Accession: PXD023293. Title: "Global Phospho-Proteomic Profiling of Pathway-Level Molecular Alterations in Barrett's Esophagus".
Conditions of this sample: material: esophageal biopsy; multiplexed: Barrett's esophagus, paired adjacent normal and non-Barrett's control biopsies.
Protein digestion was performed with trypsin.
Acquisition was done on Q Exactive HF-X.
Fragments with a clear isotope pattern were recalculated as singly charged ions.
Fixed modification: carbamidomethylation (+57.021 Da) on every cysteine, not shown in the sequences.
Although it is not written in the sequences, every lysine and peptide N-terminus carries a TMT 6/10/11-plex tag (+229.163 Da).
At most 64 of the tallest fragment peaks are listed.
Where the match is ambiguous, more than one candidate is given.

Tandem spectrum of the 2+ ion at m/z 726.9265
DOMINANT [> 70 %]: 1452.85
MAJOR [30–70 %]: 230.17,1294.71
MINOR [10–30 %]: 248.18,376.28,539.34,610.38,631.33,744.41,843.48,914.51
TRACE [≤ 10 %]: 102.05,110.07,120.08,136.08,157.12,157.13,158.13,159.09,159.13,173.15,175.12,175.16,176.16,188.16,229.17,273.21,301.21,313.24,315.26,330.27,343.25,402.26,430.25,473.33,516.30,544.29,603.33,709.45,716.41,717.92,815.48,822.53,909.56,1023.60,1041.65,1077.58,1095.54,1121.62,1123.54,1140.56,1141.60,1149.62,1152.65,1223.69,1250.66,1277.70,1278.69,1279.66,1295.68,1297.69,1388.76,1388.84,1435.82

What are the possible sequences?
AENSLVAYK
Certainty: near certain

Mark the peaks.
immonium E = 102.05, immonium Y = 136.08, whole tag = 230.17, a1 = 273.21, b1 = 301.21, y1 = 376.28, a2 = 402.26, b2 = 430.25, a3 = 516.30, y2 = 539.34, b3 = 544.29, a4 = 603.33, y3 = 610.38, b4 = 631.33, y4 = 709.45, a5 = 716.41, precursor-H2O++ = 717.92, b5 = 744.41, a6 = 815.48, y5 = 822.53, b6 = 843.48, y6 = 909.56, b7 = 914.51, y7 = 1023.60, b8 = 1077.58, y8 = 1152.65, precursor = 1452.85

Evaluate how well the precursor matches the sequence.
theoretical_mz=726.9268; error=-0.4 ppm.

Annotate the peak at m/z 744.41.
That peak, m/z 744.41, is b5: the first 5 residues (AENSL), charge 1+.

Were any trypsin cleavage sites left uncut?
Zero.

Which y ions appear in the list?
y1, y2, y3, y4, y5, y6, y7 and y8.